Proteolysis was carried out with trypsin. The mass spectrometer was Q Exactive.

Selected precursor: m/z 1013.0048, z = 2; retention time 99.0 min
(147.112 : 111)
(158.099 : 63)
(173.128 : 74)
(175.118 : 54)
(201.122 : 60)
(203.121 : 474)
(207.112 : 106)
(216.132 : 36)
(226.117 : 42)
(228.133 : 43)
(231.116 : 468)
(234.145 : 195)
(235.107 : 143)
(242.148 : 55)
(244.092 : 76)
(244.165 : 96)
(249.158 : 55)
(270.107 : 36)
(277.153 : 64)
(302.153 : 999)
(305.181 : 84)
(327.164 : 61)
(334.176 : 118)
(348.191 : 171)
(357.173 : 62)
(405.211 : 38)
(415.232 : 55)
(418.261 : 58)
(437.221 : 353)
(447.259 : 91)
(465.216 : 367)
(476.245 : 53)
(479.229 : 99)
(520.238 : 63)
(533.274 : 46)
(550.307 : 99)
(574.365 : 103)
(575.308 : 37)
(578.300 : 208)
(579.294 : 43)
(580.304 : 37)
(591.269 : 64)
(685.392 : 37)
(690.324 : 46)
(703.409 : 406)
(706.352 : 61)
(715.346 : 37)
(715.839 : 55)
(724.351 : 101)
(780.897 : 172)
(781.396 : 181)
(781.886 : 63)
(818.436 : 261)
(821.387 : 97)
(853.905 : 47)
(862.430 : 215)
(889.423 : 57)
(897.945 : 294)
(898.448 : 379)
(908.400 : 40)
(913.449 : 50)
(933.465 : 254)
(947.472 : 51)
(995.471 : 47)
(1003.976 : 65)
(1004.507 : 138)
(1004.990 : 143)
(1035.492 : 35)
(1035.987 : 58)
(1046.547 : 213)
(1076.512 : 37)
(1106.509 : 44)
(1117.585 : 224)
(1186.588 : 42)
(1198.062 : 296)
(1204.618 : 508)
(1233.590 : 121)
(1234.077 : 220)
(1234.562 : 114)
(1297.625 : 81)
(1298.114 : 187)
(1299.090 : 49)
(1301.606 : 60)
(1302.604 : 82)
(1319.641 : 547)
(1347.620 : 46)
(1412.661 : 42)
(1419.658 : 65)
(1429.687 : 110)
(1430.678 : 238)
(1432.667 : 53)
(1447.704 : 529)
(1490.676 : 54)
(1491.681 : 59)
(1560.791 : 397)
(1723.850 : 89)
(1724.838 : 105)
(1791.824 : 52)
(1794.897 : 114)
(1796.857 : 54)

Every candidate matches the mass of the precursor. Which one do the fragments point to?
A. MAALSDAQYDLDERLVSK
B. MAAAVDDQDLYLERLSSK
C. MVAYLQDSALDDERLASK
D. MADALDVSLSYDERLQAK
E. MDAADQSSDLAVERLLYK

Answer: C
The b and y ions that match come to 4 for A, 4 for B, 27 for C, 2 for D and 2 for E.

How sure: 0.99
Ions assigned: {"147.112": "y1", "203.121": "a2", "207.112": "internal AY-CO", "216.132": "y2-H2O", "231.116": "b2", "234.145": "y2", "235.107": "internal AY", "242.148": "internal LQ", "244.092": "internal QD", "249.158": "internal YL-CO", "277.153": "internal YL", "302.153": "b3", "305.181": "y3", "334.176": "internal VAY", "348.191": "internal AYL", "405.211": "internal YLQ", "418.261": "y4", "437.221": "a4", "447.259": "internal VAYL", "465.216": "b4", "520.238": "internal YLQD", "550.307": "a5", "574.365": "y5", "578.300": "b5", "685.392": "y6-H2O", "703.409": "y6", "706.352": "b6", "715.346": "y13-H2O(2+)", "715.839": "y13-NH3(2+)", "724.351": "y13(2+)", "780.897": "y14(2+)", "781.396": "y14(2+) M+1", "818.436": "y7", "821.387": "b7", "853.905": "y15-NH3(2+)", "862.430": "y15(2+)", "889.423": "y16-NH3(2+)", "897.945": "y16(2+)", "898.448": "y16(2+) M+1", "933.465": "y8", "947.472": "y17(2+)", "1046.547": "y9", "1117.585": "y10", "1204.618": "y11", "1302.604": "y12-NH3", "1319.641": "y12", "1429.687": "y13-H2O", "1430.678": "y13-NH3", "1447.704": "y13", "1560.791": "y14", "1723.850": "y15", "1724.838": "y15 M+1", "1794.897": "y16"}